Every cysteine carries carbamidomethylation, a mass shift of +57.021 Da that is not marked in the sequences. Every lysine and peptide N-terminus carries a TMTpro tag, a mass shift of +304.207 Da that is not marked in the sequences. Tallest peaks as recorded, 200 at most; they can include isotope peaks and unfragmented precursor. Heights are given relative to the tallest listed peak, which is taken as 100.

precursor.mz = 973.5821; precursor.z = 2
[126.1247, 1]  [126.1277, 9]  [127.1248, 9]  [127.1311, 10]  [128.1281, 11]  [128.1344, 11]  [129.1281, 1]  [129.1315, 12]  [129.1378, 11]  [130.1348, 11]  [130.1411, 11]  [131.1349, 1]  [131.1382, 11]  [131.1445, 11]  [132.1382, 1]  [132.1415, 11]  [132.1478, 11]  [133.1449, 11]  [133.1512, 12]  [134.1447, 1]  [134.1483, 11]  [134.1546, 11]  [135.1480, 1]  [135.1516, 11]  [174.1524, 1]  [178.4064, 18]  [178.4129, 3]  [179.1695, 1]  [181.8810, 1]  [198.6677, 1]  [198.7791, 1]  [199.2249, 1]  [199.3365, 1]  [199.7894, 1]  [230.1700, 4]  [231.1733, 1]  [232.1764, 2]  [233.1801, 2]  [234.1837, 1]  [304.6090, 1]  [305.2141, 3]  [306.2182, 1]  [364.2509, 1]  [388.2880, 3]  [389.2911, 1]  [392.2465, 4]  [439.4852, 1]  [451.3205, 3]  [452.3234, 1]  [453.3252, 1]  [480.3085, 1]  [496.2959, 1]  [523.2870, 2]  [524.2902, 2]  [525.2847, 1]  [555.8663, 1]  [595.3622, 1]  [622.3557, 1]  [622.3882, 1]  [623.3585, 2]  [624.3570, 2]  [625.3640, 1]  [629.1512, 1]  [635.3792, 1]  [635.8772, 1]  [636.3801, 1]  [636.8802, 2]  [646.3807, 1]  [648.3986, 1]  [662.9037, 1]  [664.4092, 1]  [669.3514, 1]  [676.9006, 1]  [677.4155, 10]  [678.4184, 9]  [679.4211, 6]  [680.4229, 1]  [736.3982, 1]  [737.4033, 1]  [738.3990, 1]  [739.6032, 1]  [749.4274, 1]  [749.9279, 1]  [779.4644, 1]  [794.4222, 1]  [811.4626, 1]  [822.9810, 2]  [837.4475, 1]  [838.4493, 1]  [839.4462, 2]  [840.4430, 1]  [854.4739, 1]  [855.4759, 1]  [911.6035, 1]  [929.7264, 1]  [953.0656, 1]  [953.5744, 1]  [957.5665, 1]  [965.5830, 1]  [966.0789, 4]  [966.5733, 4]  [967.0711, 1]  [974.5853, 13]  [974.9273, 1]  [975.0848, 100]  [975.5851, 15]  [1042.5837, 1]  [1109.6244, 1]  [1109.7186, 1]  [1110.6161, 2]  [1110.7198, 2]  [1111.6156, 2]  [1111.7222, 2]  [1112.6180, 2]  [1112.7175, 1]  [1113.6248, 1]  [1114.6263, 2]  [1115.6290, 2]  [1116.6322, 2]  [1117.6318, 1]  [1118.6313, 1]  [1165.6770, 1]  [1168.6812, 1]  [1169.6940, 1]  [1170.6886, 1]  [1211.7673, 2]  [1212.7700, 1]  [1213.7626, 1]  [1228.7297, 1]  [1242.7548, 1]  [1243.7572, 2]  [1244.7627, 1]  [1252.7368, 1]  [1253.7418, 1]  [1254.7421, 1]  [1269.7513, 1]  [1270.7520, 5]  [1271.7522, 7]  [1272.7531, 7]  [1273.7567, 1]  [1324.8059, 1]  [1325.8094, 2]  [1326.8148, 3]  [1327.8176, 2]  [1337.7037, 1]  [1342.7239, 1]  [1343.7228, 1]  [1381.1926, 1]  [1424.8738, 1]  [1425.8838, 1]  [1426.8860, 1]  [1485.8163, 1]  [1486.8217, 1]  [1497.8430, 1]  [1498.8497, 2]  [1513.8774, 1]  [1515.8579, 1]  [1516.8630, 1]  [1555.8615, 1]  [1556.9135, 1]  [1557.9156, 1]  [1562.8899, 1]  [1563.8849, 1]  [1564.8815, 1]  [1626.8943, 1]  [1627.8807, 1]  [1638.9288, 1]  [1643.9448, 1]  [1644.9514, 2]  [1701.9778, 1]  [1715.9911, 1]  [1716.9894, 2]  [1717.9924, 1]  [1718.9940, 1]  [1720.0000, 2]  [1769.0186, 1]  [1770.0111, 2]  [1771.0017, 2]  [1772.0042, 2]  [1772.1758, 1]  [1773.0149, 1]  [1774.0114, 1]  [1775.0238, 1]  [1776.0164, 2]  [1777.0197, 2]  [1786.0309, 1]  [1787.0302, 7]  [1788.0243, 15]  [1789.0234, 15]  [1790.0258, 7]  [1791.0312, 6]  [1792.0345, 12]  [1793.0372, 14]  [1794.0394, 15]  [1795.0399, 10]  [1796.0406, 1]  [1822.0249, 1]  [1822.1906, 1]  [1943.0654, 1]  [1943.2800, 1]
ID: SMVNTKPEK [0.90]
Modified residues: only the fixed ones
Chemical formula: C67[13C]21H151N15[15N]6O24S
Calculated mass: 1945.1488 Da
Mass error: +0.4 ppm
Explained intensity: 38%
Protein match: Hsp90 co-chaperone Cdc37 (CDC37, Q16543)
Position in protein: 127-135
Stretches of unproven order: P7-E8
Assignments:
mz,ion
126.1247,reporter ion
126.1277,reporter ion
127.1248,reporter ion
127.1311,reporter ion
128.1281,reporter ion
128.1344,reporter ion
129.1281,reporter ion
129.1315,reporter ion
129.1378,reporter ion
130.1348,reporter ion
130.1411,reporter ion
131.1349,reporter ion
131.1382,reporter ion
131.1445,reporter ion
132.1382,reporter ion
132.1415,reporter ion
132.1478,reporter ion
133.1449,reporter ion
133.1512,reporter ion
134.1447,reporter ion
134.1483,reporter ion
134.1546,reporter ion
135.1480,reporter ion
135.1516,reporter ion
305.2141,whole tag
306.2182,whole tag M+1
364.2509,a1
392.2465,b1
451.3205,y1
452.3234,y1 M+1
453.3252,y1 M+2
523.2870,b2
524.2902,b2 M+1
622.3557,b3
635.3792,b6++
635.8772,b6++ M+1
662.9037,y6++
677.4155,y3
678.4184,y3 M+1
679.4211,y3 M+2
680.4229,y3 M+3
736.3982,b4
837.4475,b5
1109.7186,y4
1269.7513,b6
1324.8059,y6

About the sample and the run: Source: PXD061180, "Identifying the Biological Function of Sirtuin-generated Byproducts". In terms of species, the sample is from Homo sapiens. Sample details: strain: HCT116; material: cell lysate; extract: soluble fraction after 48-58 °C heat gradient; multiplexed treatments: water control, O-acetyl-ADP-ribose, ADP-ribose, nicotinamide, NAD, AMP (1 mM each). Digestion: trypsin. Instrument used: Orbitrap Fusion Lumos. Fragmentation used: HCD.